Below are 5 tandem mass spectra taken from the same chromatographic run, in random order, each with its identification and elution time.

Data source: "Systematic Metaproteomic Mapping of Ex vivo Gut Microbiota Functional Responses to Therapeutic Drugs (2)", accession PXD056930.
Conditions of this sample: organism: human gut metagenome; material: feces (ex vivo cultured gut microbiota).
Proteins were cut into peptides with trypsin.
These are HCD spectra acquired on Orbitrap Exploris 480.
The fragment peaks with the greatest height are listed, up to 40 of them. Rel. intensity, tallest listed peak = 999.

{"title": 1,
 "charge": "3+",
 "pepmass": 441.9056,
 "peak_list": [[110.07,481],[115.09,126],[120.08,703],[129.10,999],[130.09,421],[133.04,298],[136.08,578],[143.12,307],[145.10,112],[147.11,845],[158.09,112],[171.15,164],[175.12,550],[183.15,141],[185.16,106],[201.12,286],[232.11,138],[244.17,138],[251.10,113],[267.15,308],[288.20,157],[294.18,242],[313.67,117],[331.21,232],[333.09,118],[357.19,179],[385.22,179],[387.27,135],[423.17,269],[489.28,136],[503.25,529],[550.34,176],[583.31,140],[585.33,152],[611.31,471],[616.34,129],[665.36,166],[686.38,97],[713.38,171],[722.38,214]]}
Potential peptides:
  VREPEPLGN(deam)GVR (prob. 0.98)
Annotation:
| m/z | ion |
|---|---|
| 120.08 | b(2)-NH3++ |
| 158.09 | y(1)-NH3+ |
| 175.12 | y(1)+ |
| 331.21 | y(3)+ |
| 385.22 | b(3)+ |
| 503.25 | y(5)+ |
| 611.31 | b(5)+ |
| 616.34 | y(6)+ |
Eluted at 18.9 min

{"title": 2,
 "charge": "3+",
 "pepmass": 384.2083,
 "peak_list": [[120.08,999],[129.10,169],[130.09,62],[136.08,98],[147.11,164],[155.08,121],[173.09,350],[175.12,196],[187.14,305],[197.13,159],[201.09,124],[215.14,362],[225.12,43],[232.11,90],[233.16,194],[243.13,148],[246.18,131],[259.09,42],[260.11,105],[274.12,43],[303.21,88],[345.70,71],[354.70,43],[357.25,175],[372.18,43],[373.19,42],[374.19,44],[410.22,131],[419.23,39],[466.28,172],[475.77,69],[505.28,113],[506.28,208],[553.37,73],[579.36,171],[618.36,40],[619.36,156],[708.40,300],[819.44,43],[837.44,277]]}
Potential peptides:
  AELEELYKR (prob. 0.99)
Annotation:
| m/z | ion |
|---|---|
| 136.08 | immonium Y |
| 173.09 | a(2)+ |
| 175.12 | y(1)+ |
| 201.09 | b(2)+ |
| 303.21 | y(2)+ |
| 345.70 | y(5)-H2O++ |
| 354.70 | y(5)++ |
| 372.18 | int. ELE |
| 410.22 | y(6)-H2O++ |
| 419.23 | y(6)++ |
| 466.28 | y(3)+ |
| 475.77 | y(7)++ |
| 579.36 | y(4)+ |
| 708.40 | y(5)+ |
| 819.44 | y(6)-H2O+ |
| 837.44 | y(6)+ |
Eluted at 24.3 min

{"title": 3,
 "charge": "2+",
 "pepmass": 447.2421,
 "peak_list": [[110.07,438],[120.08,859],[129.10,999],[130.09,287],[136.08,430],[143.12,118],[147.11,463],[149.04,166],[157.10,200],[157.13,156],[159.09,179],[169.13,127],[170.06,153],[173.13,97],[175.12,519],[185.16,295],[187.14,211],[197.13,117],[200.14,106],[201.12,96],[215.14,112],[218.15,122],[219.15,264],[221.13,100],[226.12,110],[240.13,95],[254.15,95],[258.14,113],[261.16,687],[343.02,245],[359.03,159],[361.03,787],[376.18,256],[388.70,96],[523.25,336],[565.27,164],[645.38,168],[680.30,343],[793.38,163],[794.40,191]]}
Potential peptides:
  VGTIFN(deam)NK (prob. 0.90)
  VGTIFNN(deam)K (prob. 0.05)
The fragments leave the site open.
Annotation for the first candidate:
| m/z | ion |
|---|---|
| 120.08 | immonium F |
| 129.10 | a(2)+ |
| 130.09 | y(1)-NH3+ |
| 147.11 | y(1)+ |
| 157.10 | b(2)+ |
| 187.14 | int. TI-CO |
| 197.13 | int. TI-H2O |
| 215.14 | int. TI |
| 240.13 | b(3)-H2O+ |
| 258.14 | b(3)+ |
| 261.16 | y(2)+ |
| 376.18 | y(3)+ |
| 388.70 | y(7)-H2O++ |
| 523.25 | y(4)+ |
| 794.40 | y(7)+ |
Eluted at 20.7 min

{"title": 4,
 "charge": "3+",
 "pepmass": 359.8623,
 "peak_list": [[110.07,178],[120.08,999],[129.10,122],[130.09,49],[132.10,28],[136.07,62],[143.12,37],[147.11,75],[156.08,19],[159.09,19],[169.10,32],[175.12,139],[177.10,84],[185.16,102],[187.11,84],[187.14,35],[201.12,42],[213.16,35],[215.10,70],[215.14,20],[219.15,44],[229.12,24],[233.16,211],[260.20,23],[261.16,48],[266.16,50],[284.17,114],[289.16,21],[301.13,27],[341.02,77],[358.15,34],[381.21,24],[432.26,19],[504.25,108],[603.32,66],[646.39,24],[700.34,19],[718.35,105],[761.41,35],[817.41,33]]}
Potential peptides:
  FIVDVGYHK (prob. 0.99)
Annotation:
| m/z | ion |
|---|---|
| 110.07 | immonium H |
| 120.08 | immonium F |
| 129.10 | y(1)-H2O+ |
| 130.09 | y(1)-NH3+ |
| 136.07 | immonium Y |
| 147.11 | y(1)+ |
| 185.16 | int. IV-CO |
| 187.11 | int. VD-CO |
| 213.16 | int. IV |
| 215.10 | int. VD |
| 233.16 | a(2)+ |
| 261.16 | b(2)+ |
| 266.16 | y(2)-H2O+ |
| 284.17 | y(2)+ |
| 301.13 | int. YH |
| 358.15 | int. GYH |
| 504.25 | y(4)+ |
| 603.32 | y(5)+ |
| 700.34 | y(6)-H2O+ |
| 718.35 | y(6)+ |
| 817.41 | y(7)+ |
Eluted at 27.8 min

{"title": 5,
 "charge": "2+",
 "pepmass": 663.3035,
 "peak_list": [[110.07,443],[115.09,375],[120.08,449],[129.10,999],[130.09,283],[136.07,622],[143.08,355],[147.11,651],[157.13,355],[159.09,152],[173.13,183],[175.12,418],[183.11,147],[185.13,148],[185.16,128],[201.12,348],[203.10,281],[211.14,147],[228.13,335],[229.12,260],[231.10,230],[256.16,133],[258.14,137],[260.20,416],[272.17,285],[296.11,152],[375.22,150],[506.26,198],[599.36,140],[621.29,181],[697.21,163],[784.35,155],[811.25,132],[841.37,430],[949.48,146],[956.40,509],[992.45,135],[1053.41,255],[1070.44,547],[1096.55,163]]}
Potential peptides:
  AAINN(deam)GYDMDIK (prob. 0.99)
Annotation:
| m/z | ion |
|---|---|
| 115.09 | a(2)+ |
| 129.10 | y(1)-H2O+ |
| 130.09 | y(1)-NH3+ |
| 136.07 | immonium Y |
| 143.08 | b(2)+ |
| 147.11 | y(1)+ |
| 157.13 | int. AI-CO |
| 185.13 | int. AI |
| 201.12 | int. DI-CO |
| 228.13 | int. IN |
| 229.12 | int. DI |
| 256.16 | b(3)+ |
| 260.20 | y(2)+ |
| 375.22 | y(3)+ |
| 506.26 | y(4)+ |
| 621.29 | y(5)+ |
| 784.35 | y(6)+ |
| 841.37 | y(7)+ |
| 956.40 | y(8)+ |
| 1053.41 | y(9)-NH3+ |
| 1070.44 | y(9)+ |
Eluted at 26.8 min